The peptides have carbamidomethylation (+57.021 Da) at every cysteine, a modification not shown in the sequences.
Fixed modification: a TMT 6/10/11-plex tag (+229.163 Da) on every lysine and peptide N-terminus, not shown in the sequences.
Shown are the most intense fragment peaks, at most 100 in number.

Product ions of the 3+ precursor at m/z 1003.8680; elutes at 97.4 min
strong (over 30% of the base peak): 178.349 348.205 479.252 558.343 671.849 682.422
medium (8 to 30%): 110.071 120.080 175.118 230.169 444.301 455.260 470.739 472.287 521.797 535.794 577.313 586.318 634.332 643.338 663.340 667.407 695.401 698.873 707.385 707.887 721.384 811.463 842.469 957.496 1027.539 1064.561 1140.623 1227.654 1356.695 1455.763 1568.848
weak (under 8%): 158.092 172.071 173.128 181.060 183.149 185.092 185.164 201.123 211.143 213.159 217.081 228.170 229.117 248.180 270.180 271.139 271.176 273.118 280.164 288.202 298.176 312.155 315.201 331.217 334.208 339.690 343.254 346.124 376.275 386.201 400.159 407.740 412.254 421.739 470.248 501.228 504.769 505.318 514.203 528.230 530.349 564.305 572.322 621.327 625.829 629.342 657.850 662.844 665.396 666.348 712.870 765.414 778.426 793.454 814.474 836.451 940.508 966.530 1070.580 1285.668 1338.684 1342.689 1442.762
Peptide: TLNHFDLTNGVLVESLSEEPLPSLR
How sure: 99%
Alternatives: none
Mods: only the fixed ones
Molecular formula: C131[13C]4H218N33[15N]O43
Calculated mass: 3008.6022 Da
Share of listed intensity explained: 79%
Bonds covered: 22 of 24
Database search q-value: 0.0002
Protein: E3 ubiquitin-protein ligase RNF169 (RNF169, Q8NCN4)
Observed mass: 3008.582 Da
Order not fixed by the main ion series: P20-L21, P22-S23
Assigned peaks: 110.07 is imm H, 120.08 is imm F, 158.09 is y1-NH3, 172.07 is internal-NG, 173.13 is internal-SL-CO, 175.12 is y1, 183.15 is internal-PL-CO, 185.09 is internal-PS, 185.16 is internal-VL-CO, 201.12 is internal-SL, 211.14 is internal-PL, 213.16 is internal-VL, 217.08 is internal-ES, 229.12 is internal-DL, 230.17 is tag ion, 270.18 is internal-GVL, 271.14 is internal-NGV, 271.18 is y2-NH3, 273.12 is internal-TNG, 280.16 is internal-LPS-H2O, 288.20 is y2, 298.18 is internal-LPS, 331.22 is b1, 339.69 is b4-NH3^2, 346.12 is internal-SEE, 348.21 is b4^2, 386.20 is internal-LTNG, 400.16 is internal-HFD, 421.74 is b5^2, 444.30 is b2, 455.26 is y4-NH3, 470.25 is b6-H2O^2, 470.74 is b6-NH3^2, 472.29 is y4, 479.25 is b6^2, 514.20 is internal-NHFD, 530.35 is a3, 535.79 is b7^2, 558.34 is b3, 577.31 is b8-H2O^2, 586.32 is b8^2, 634.33 is b9-H2O^2, 643.34 is b9^2, 662.84 is b10-H2O^2, 663.34 is b10-NH3^2, 665.40 is y6-NH3, 667.41 is a4, 671.85 is b10^2, 682.42 is y6, 695.40 is b4, 712.87 is b11-NH3^2, 721.38 is b11^2, 793.45 is y7-H2O, 811.46 is y7, 814.47 is a5, 842.47 is b5, 940.51 is y8, 957.50 is b6, 1027.54 is y9, 1070.58 is b7, 1140.62 is y10, 1227.65 is y11, 1285.67 is b9, 1338.68 is y12-H2O, 1342.69 is b10, 1356.70 is y12, 1455.76 is y13, 1568.85 is y14

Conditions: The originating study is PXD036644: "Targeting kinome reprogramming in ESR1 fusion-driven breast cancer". The study covers Homo sapiens and Mus musculus. Conditions of this sample: material: patient-derived xenograft tumor; clinical group: ER-positive breast cancer; fraction: 05. Cleavage enzyme: trypsin. The instrument in this experiment was LTQ Orbitrap; ions were fragmented by HCD.